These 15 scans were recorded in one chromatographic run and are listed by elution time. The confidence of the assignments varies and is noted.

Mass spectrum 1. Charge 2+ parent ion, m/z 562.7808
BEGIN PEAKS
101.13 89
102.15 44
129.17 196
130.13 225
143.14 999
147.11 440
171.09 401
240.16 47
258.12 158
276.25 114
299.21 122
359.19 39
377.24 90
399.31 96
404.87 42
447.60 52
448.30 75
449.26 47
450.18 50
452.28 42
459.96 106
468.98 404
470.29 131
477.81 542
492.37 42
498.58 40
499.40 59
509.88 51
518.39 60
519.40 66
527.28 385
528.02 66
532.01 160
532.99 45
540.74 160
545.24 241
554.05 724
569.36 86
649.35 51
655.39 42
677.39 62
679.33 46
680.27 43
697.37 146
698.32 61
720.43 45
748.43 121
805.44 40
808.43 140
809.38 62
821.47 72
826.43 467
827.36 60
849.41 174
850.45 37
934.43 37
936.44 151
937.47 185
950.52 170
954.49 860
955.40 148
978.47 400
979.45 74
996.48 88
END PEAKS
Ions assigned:
ion	m/z
y1	147.11
y2	276.25
y3	377.24
y4	448.30
y7	826.43
y8	954.49
y8++	477.81
y9++	527.28
b2	171.09
b3	299.21
b4	450.18
b6	677.39
b7	748.43
b8	849.41
b9	978.47
y1-H2O	129.17
y1-NH3	130.13
y2-H2O	258.12
y3-H2O	359.19
y7-H2O	808.43
y8-H2O	936.44
y8-NH3	937.47
a2	143.14
a6	649.35
a7	720.43
a8	821.47
a9	950.52
p-H2O++	554.05
y7 isotope	827.36
b8 isotope	850.45
y8 isotope	955.40
b9 isotope	979.45
Likeliest peptide: AVQEQVATEK, carrying a sodium ion in place of a proton (+21.982 Da) at an undetermined site 0.90

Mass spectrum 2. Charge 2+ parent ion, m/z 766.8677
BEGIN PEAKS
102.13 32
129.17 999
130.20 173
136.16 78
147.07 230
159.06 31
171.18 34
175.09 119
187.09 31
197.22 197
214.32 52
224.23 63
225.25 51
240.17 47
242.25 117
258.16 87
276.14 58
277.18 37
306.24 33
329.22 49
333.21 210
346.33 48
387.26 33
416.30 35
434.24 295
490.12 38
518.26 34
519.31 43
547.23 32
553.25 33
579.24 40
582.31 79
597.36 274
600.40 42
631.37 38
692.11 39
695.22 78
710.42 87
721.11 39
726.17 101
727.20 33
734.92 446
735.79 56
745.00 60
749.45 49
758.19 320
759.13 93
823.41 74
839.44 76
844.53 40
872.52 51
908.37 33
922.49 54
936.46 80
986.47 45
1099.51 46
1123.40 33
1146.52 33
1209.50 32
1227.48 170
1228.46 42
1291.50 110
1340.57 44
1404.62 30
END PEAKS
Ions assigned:
ion	m/z
y1	147.07
y2	276.14
y3	333.21
y4	434.24
y5	597.36
y6	710.42
y7	839.44
y8	986.47
y10	1291.50
y11	1404.62
b2	242.25
b3	329.22
b4	547.23
b6	823.41
b7	936.46
b8	1099.51
y1-H2O	129.17
y2-H2O	258.16
y4-H2O	416.30
y5-H2O	579.24
b2-H2O	224.23
a2	214.32
a4	519.31
p-H2O++	758.19
immonium Y	136.16
Likeliest peptide: KISW[Dioxidation]M[Oxidation]EIYTGEK 0.90
Elemental formula: C68H105N15O23S; Precursor mass error: -1.3 ppm

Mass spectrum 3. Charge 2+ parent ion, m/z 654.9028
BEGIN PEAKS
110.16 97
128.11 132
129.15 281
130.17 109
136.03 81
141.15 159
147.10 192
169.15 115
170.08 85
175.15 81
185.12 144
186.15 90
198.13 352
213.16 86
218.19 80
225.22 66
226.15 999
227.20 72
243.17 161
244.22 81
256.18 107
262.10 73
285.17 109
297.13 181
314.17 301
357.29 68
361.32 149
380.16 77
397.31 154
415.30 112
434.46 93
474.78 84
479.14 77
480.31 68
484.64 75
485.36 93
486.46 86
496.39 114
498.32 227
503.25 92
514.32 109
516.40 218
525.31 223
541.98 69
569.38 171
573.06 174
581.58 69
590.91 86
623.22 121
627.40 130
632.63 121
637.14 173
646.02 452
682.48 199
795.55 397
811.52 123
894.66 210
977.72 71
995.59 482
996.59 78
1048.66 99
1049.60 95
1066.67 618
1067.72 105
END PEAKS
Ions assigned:
ion	m/z
y1	147.10
y3	361.32
y4	498.32
y5	569.38
y6	682.48
y7	795.55
y8	894.66
y9	995.59
y10	1066.67
b2	243.17
b3	314.17
b4	415.30
b5	514.32
b6	627.40
b8	811.52
y1-H2O	129.15
y9-H2O	977.72
y10-H2O	1048.66
b2-H2O	225.22
b2-NH3	226.15
b3-NH3	297.13
b4-H2O	397.31
b5-H2O	496.39
p-H2O++	646.02
immonium H	110.16
y9 isotope	996.59
y10 isotope	1067.72
Likeliest peptide: GK[Carbamidomethyl]ATVILAHTIK 0.70

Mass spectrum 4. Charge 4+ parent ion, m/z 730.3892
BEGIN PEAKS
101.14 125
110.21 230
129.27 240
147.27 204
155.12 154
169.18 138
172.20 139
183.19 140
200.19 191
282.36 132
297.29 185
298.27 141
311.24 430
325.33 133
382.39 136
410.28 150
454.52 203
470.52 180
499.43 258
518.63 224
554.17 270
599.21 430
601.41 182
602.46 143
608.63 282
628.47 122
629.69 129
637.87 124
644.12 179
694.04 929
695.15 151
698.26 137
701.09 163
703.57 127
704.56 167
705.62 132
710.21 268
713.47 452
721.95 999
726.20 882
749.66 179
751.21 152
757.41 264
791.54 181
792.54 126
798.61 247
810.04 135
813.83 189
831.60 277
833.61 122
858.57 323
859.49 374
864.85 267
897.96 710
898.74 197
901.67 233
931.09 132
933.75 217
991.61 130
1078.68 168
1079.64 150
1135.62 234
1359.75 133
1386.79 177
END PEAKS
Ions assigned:
ion	m/z
y1	147.27
y4	499.43
y5	628.47
y6	791.54
y8	991.61
y9	1078.68
y11++	644.12
y13++	757.41
y14++	813.83
y16++	897.96
y24++	1359.75
b2	200.19
b3-NH3	311.24
b4-NH3	410.28
a1	101.14
a2	172.20
b13++ or y19+++	703.57
immonium H	110.21
Likeliest peptide: QAQVVM[Oxidation]HDQAPALIIAHSTVYEPVRK selected as M+1 0.98
Elemental formula: C129H209N37O38S

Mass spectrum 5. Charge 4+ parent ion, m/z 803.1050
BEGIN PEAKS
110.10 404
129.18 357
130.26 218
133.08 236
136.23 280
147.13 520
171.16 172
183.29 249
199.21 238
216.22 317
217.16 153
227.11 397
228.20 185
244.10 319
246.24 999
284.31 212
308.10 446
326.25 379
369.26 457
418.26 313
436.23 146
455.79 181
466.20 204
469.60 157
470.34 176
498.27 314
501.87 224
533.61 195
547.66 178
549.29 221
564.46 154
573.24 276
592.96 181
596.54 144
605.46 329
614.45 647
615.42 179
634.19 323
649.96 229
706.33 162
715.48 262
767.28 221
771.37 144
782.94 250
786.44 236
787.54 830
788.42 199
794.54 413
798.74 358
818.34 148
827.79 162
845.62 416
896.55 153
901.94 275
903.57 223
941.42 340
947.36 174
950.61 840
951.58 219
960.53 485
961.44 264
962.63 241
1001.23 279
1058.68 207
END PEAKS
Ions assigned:
ion	m/z
y1	147.13
y2	246.24
y4	418.26
y6	614.45
y7	715.48
y9	903.57
y10	960.53
y12++	592.96
y13++	649.96
y16++	845.62
y17++	901.94
y18++	950.61
y18+++	634.19
y19++	1001.23
y20++	1058.68
b2	308.10
b3	436.23
b7++	469.60
b8++	498.27
b9++	547.66
b10++	605.46
b14++	818.34
y1-H2O	129.18
a1	133.08
y11++ or b4-H2O	549.29
y14++ or y20+++	706.33
p-H2O++++	798.74
immonium H	110.10
immonium Y	136.23
y6 isotope	615.42
y10 isotope	961.44
Likeliest peptide: C[Carbamidomethyl]M[Oxidation]QMAM[Dioxidation]HGVDTPIDYLNSHGTSTPVGDVK 0.50; or C[Carbamidomethyl]M[Oxidation]QM[Dioxidation]AMHGVDTPIDYLNSHGTSTPVGDVK 0.35
The fragments leave the site open.

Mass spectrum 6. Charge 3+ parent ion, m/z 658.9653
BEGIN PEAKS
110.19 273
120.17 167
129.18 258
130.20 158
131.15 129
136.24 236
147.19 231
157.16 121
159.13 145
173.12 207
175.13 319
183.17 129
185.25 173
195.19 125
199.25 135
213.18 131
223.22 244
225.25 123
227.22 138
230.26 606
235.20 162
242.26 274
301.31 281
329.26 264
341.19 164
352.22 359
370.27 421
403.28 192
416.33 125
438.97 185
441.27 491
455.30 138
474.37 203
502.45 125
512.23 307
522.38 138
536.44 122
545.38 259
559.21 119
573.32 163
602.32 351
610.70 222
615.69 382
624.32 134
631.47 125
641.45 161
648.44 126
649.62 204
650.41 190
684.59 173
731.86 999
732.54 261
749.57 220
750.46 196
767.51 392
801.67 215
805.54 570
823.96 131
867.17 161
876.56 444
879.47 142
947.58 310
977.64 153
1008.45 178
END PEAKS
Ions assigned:
ion	m/z
y1	175.13
y3	522.38
y6	879.47
y7	1008.45
y8++	573.32
y11++	731.86
y12++	767.51
y12+++	512.23
y13++	823.96
b2	173.12
b3	230.26
b4	329.26
y1-H2O	157.16
immonium H	110.19
immonium Y	136.24
Likeliest peptide: DGGVIAPGYHEELDEW[Dioxidation]R 0.85
Elemental formula: C86H123N23O31; Precursor mass error: -0.7 ppm

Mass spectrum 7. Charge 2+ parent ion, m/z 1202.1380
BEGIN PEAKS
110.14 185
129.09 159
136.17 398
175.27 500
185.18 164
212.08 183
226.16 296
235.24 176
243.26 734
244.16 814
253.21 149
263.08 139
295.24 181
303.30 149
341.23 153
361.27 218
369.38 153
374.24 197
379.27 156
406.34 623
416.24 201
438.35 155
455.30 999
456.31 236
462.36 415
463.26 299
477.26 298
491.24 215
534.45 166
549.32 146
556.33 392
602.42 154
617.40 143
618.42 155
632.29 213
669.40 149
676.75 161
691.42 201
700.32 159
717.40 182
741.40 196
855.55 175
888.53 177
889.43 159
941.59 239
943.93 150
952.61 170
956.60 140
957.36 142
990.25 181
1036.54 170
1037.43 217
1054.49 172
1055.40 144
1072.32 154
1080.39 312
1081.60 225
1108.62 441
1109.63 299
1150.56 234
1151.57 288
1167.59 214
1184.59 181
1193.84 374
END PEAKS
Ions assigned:
ion	m/z
y2	244.16
y4	455.30
y5	556.33
y6	669.40
y8	855.55
y11	1108.62
b3	379.27
b8	1054.49
b9	1167.59
y1-H2O	129.09
y2-H2O	226.16
y3-NH3	341.23
b3-H2O	361.27
b4-NH3	477.26
b8-H2O	1036.54
b8-NH3	1037.43
b9-NH3	1150.56
immonium H	110.14
y4 isotope	456.31
b8 isotope	1055.40
y11 isotope	1109.63
Likeliest peptide: QIHDW[Dioxidation]NDLIKPGVSVITPNPK 0.85
Elemental formula: C108H171N29O33; Precursor mass error: +0.8 ppm

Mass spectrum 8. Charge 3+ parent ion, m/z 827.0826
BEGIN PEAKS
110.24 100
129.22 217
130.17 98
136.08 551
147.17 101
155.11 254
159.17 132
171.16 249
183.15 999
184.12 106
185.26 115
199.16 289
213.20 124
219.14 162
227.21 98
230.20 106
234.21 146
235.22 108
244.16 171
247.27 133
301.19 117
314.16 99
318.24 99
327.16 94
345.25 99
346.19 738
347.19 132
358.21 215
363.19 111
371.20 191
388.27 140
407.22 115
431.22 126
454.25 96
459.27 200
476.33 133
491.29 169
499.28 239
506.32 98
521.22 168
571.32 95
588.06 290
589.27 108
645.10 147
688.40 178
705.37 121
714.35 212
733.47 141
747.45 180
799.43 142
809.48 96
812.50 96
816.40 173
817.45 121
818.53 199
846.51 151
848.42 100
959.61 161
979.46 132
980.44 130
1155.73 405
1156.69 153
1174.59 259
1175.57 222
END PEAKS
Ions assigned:
ion	m/z
y1	147.17
y2	234.21
y3	363.19
y4	491.29
y6	733.47
y7	848.42
y10	1174.59
y10++	588.06
y11++	645.10
b2	183.15
b3	346.19
b4	459.27
b6	688.40
b7	816.40
b8	979.46
a2	155.11
a3	318.24
immonium Y	136.08
y10 isotope	1175.57
Likeliest peptide: [Delta:H(2)C(2)]-VGYINDQYVLNPTQDELKESK 0.90
Precursor mass error: -0.8 ppm

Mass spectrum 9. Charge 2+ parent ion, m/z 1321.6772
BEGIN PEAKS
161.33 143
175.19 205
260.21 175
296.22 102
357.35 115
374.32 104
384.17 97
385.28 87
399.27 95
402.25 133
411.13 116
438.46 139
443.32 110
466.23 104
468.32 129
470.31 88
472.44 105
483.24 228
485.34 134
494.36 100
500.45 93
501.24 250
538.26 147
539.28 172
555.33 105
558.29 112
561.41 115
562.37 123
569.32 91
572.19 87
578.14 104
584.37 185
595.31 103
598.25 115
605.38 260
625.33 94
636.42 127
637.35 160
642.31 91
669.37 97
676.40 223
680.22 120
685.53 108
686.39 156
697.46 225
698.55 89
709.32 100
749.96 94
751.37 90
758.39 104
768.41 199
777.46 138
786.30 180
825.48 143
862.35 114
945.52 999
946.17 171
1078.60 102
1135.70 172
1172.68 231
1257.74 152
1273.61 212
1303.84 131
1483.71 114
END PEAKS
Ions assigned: nothing assigned
Likeliest peptide: unknown

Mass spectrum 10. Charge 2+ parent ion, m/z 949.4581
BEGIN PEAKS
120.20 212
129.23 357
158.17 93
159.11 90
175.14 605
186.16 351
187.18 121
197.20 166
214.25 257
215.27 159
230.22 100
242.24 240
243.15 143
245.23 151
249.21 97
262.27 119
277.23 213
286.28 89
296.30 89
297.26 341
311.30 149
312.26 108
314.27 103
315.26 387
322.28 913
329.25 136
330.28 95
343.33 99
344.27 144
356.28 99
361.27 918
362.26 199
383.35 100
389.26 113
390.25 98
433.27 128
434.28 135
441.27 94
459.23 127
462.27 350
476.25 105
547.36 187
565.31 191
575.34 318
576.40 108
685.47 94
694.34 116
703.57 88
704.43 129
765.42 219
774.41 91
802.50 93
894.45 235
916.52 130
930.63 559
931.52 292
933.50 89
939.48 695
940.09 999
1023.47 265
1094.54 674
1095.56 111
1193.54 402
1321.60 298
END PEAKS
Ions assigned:
ion	m/z
y1	175.14
y2	322.28
y4	565.31
y5	694.34
y6	765.42
y7	894.45
y8	1023.47
y9	1094.54
y10	1193.54
y11	1321.60
b2	186.16
b3	315.26
b4	462.27
b5	575.34
b7	802.50
b3-H2O	297.26
b6-H2O	685.47
a4	434.28
a5	547.36
a7	774.41
a2 or y1-NH3	158.17
p-H2O++	939.48
immonium F	120.20
b5 isotope	576.40
y9 isotope	1095.56
Likeliest peptide: GKEFIQVAEEAEQDFR selected as M+2 0.99
Elemental formula: C83H126N22O29

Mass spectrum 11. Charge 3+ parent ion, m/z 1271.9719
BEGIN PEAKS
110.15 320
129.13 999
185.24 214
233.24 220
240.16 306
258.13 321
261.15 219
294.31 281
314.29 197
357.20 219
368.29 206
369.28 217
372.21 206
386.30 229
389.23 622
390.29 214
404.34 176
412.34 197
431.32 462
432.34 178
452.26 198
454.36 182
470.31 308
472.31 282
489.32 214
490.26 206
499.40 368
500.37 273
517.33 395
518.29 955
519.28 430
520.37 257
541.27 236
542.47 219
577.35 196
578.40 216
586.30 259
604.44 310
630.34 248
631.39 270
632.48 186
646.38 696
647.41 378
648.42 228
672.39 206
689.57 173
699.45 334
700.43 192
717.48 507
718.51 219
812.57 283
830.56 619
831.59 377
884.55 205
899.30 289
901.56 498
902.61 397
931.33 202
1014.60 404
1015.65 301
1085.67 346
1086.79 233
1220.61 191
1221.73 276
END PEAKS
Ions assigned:
ion	m/z
y2	294.31
y3	431.32
y4	518.29
y5	631.39
y10	1220.61
b4	404.34
b5	517.33
b6	604.44
b7	717.48
b9	901.56
b10	1014.60
y1-H2O	129.13
b4-H2O	386.30
b6-H2O	586.30
b7-H2O	699.45
b9-NH3	884.55
a5	489.32
b8-H2O or y7-H2O	812.57
b8 or y7	830.56
b11 or b21++	1085.67
immonium H	110.15
y3 isotope	432.34
y4 isotope	519.28
b7 isotope	718.51
b10 isotope	1015.65
Likeliest peptide: KTSSLSILAIAGVEPYQEKPGEEYM[Oxidation]NEAQLSHFK selected as M+3 0.80; or KTSSLSILAIAGVEPYQEKPGEEYM[Oxidation]NEAQ[Deamidated]LSHFK selected as M+2 0.05
A deamidated peptide is hard to tell from a heavier isotope of the unmodified one.

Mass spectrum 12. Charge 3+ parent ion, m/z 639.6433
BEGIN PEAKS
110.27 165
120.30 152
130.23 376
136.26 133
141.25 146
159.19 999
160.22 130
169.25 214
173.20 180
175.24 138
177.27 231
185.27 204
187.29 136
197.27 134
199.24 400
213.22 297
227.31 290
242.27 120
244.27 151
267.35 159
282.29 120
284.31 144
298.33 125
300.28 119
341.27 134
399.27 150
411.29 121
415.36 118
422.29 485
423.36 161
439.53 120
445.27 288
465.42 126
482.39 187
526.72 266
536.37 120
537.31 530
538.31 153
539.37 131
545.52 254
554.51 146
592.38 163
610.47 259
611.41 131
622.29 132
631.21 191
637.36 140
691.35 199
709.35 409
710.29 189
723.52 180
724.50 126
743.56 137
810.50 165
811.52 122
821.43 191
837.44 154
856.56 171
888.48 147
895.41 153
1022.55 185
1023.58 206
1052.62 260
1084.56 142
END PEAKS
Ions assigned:
ion	m/z
y1	175.24
y3	422.29
y4	537.31
y6	709.35
y7	895.41
y9++	554.51
b2	169.25
b5	482.39
b6	610.47
b7	723.52
b8	810.50
b10	1022.55
a2	141.25
a4	341.27
y6-H2O or b13++	691.35
immonium W	159.19
y3 isotope	423.36
y4 isotope	538.31
b6 isotope	611.41
y6 isotope	710.29
Likeliest peptide: APSLLQLSPDWATN[Deamidated]SC[Carbamidomethyl]R 0.90
Elemental formula: C82H129N23O28S; Precursor mass error: -0.9 ppm

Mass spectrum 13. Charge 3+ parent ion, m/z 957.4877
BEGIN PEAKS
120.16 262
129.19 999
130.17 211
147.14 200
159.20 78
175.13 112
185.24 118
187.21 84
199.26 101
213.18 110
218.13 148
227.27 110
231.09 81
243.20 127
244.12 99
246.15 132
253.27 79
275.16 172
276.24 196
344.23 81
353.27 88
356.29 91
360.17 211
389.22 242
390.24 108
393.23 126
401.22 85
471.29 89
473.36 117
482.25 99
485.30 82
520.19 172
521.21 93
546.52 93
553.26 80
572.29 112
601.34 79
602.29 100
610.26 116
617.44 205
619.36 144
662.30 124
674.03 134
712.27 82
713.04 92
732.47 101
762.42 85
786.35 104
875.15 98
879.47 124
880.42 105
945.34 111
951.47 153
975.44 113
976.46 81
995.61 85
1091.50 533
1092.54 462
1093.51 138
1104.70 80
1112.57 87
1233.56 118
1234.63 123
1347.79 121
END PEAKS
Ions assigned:
ion	m/z
y1	147.14
y2	218.13
y3	275.16
y4	389.22
y5	520.19
y6	619.36
y7	732.47
y8	879.47
y10	1091.50
b2	246.15
b3	393.23
b5	662.30
b8	975.44
b10	1233.56
b10++	617.44
b11++	674.03
b17++	995.61
y1-H2O	129.19
y6-H2O	601.34
y6-NH3	602.29
immonium F	120.16
y10 isotope	1092.54
Likeliest peptide: NMFIRPTDEELVGFKPDFIVMNGAK selected as M+2 0.99
Elemental formula: C130H202N32O37S2

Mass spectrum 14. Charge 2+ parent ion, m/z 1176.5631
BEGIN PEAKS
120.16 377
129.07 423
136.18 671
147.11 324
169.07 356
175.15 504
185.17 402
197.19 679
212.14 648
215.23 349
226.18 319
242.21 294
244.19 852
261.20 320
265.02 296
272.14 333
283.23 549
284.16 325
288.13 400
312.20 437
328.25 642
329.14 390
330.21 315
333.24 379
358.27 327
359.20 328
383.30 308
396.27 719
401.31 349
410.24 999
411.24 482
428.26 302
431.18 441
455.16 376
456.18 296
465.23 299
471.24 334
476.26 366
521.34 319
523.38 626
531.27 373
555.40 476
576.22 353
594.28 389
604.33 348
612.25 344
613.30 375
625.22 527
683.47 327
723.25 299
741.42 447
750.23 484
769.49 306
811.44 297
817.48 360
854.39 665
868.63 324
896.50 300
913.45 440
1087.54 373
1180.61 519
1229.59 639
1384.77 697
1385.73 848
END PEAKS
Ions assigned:
ion	m/z
y1	175.15
y3	333.24
y5	625.22
y8	896.50
y12	1180.61
b2	197.19
b4	410.24
b5	523.38
b7	811.44
b11	1229.59
y6-NH3	723.25
a2	169.07
immonium F	120.16
immonium Y	136.18
Likeliest peptide: [Delta:H(2)C(2)]-LGVNIQC[Carbamidomethyl]FDVGGGLGVDYEGTR 0.40

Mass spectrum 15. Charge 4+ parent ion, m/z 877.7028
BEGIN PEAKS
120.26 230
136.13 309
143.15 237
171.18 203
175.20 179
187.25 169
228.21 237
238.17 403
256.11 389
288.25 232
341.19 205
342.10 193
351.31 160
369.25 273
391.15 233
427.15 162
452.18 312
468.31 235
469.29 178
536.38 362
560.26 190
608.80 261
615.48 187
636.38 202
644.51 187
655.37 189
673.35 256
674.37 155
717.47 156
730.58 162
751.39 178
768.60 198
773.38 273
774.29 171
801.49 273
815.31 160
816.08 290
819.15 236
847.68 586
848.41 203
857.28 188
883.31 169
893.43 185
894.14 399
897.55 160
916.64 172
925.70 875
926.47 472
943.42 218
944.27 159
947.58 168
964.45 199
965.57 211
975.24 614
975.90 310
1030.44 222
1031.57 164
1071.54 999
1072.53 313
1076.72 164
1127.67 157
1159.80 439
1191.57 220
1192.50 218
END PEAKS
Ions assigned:
ion	m/z
y4	452.18
y6	636.38
y7	751.39
y15++	768.60
y16++	819.15
y17++	847.68
y19++	925.70
y20++	975.24
y25+++	816.08
b2	171.18
b3	228.21
b6	560.26
b7	673.35
b8	801.49
b9	964.45
b11	1191.57
b7-H2O	655.37
b9-NH3	947.58
a2	143.15
y24+++ or a8	773.38
immonium F	120.26
immonium Y	136.13
Likeliest peptide: AVGW[Trp->Kynurenin]AALQYVQPGTIVGVGTGSTAAHFIDALGTM[Oxidation]K 0.85
Elemental formula: C157H247N41O48S; Precursor mass error: -1.3 ppm

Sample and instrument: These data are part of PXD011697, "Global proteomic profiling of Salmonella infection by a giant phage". Conditions of this sample: organism: Salmonella enterica serovar Typhimurium; material: cells; medium: M9CA medium with glucose. Enzyme used for proteolysis: trypsin. MS instrument: Orbitrap Fusion Lumos. Fragment masses are of low resolution, good to about 0.5 m/z.